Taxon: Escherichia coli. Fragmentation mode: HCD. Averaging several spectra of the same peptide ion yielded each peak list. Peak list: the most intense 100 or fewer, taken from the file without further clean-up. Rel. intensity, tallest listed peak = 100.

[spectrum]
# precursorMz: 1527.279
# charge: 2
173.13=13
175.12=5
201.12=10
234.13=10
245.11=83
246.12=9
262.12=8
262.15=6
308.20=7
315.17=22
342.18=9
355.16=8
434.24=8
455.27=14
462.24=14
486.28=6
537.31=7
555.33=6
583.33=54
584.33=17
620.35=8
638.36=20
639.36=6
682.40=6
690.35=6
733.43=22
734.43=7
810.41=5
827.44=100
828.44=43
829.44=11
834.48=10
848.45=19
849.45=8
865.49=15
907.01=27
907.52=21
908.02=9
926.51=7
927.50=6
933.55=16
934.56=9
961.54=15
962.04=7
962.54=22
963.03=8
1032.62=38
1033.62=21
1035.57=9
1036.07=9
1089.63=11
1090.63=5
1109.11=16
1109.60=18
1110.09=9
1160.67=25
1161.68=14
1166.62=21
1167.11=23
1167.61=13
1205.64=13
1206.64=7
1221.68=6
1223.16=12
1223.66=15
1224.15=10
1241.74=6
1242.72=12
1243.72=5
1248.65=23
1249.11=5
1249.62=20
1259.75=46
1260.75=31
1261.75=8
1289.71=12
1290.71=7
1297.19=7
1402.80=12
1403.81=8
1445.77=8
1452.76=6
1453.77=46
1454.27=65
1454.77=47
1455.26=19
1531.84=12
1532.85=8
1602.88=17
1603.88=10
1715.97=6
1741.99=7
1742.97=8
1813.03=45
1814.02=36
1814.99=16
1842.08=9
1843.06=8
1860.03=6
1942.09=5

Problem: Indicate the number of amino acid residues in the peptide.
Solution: It contains 27 residues.

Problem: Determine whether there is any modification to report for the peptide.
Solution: Yes, it is modified: oxidation on M1.

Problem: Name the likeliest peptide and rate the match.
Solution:
1. M(ox)SLNFLDFEQPIAELEAKIDSLTAVSR (0.99)

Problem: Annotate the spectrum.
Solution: 175.12 = y1; 262.15 = y2; 315.17 = internal-SLN; 355.16 = internal-EQP; 462.24 = internal-SLNF; 733.43 = y7; 734.43 = y7 isotope; 848.45 = y8; 849.45 = y8 isotope; 907.01 = y17(2+); 907.52 = y17(2+) isotope; 908.02 = y17(2+) 2nd isotope; 961.54 = y9; 962.54 = y18-17(2+); 963.03 = y18-17(2+) isotope; 1035.57 = y19(2+); 1036.07 = y19(2+) isotope; 1089.63 = y10; 1090.63 = y10 isotope; 1109.11 = y20(2+); 1109.60 = y20(2+) isotope; 1110.09 = y20(2+) 2nd isotope; 1160.67 = y11; 1161.68 = y11 isotope; 1166.62 = y21(2+); 1167.11 = y21(2+) isotope; 1167.61 = y21(2+) 2nd isotope; 1223.16 = y22(2+); 1223.66 = y22(2+) isotope; 1224.15 = y22(2+) 2nd isotope; 1289.71 = y12; 1290.71 = y12 isotope; 1402.80 = y13; 1403.81 = y13 isotope; 1453.77 = y26(2+); 1454.27 = y26(2+) isotope; 1454.77 = y26(2+) 2nd isotope; 1455.26 = y26(2+) 3rd isotope; 1531.84 = y14; 1532.85 = y14 isotope; 1602.88 = y15; 1603.88 = y15 isotope; 1715.97 = y16; 1813.03 = y17; 1814.02 = y17 isotope; 1814.99 = y17 2nd isotope

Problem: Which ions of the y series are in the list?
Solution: y1, y2, y7, y8, y9, y10, y11, y12, y13, y14, y15, y16, y17, y19, y20, y21, y22 and y26.